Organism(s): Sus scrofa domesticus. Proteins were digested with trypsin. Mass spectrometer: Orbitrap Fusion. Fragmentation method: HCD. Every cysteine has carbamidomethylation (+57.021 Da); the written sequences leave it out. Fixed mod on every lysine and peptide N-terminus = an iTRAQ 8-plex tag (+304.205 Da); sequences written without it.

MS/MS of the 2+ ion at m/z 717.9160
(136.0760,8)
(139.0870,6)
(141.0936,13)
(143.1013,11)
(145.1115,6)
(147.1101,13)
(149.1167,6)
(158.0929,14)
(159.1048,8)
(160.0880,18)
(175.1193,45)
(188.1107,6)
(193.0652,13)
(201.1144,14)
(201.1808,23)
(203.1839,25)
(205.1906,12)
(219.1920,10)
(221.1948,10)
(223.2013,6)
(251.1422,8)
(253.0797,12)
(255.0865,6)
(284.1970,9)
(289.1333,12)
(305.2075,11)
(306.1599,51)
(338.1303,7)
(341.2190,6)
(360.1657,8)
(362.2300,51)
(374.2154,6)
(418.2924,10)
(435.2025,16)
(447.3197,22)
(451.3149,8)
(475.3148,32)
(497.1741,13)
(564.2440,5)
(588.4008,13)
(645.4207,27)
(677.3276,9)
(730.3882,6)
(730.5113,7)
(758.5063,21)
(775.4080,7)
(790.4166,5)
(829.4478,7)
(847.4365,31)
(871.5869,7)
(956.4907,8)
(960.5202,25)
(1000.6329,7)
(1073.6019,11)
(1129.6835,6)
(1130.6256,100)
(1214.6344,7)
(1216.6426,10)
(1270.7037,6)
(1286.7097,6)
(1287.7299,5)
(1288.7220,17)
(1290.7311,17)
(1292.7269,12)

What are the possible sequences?
1) GLLGLLEEMR: 0.99

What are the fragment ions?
{"158.0929": "y1-NH3", "175.1193": "y1", "284.1970": "LLG internal", "289.1333": "y2-NH3", "306.1599": "y2", "362.2300": "b1", "435.2025": "y3", "447.3197": "a2", "475.3148": "b2", "564.2440": "y4", "588.4008": "b3", "645.4207": "b4", "677.3276": "y5", "730.5113": "a5", "758.5063": "b5", "790.4166": "y6", "847.4365": "y7", "871.5869": "b6", "960.5202": "y8", "1000.6329": "b7", "1073.6019": "y9", "1129.6835": "b8"}

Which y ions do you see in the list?
y1, y2, y3, y4, y5, y6, y7, y8 and y9.